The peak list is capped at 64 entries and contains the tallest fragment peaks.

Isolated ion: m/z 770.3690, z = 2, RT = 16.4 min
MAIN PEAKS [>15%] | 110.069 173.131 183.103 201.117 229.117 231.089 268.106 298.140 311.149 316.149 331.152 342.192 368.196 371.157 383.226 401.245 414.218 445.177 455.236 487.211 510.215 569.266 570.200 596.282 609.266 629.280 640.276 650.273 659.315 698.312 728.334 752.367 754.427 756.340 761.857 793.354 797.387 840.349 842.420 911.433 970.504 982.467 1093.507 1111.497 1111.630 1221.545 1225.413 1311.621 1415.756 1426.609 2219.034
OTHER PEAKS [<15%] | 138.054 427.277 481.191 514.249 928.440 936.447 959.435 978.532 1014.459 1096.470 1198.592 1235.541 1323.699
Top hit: IDSIEANVENAEVH
Posterior probability: 99%
Modifications: none
Molecular formula: C64H102N18O26
Monoisotopic mass: 1538.7213 Da
Precursor error: +1.4 ppm
Share of listed intensity explained: 46%
Bonds covered: 10 of 13
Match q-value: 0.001
Protein's organism: Homo sapiens
Peaks accounted for:
110.069	imm(H)
201.117	a2
229.117	b2
298.140	b3-H2O
316.149	b3
455.236	y4
569.266	y5
698.312	y6
761.857	prec-NH3²⁺
797.387	y7
842.420	b8
911.433	y8
982.467	y9
1093.507	y10-H2O
1111.497	y10
1311.621	y12
1426.609	y13

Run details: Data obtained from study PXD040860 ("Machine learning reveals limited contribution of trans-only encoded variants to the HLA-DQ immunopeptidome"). The specimen is from Homo sapiens. Experimental condition: run type: fraction series; strain: IHW09023; material: HLA-homozygous B lymphoblastoid cells; medium: RPMI with 15% fetal bovine serum and sodium pyruvate; extract: HLA-DQ-bound peptides (SPVL3 antibody affinity eluate); fraction: RP-HPLC fraction 19. The peptides were analyzed without enzymatic digestion. Instrument used: TripleTOF 5600.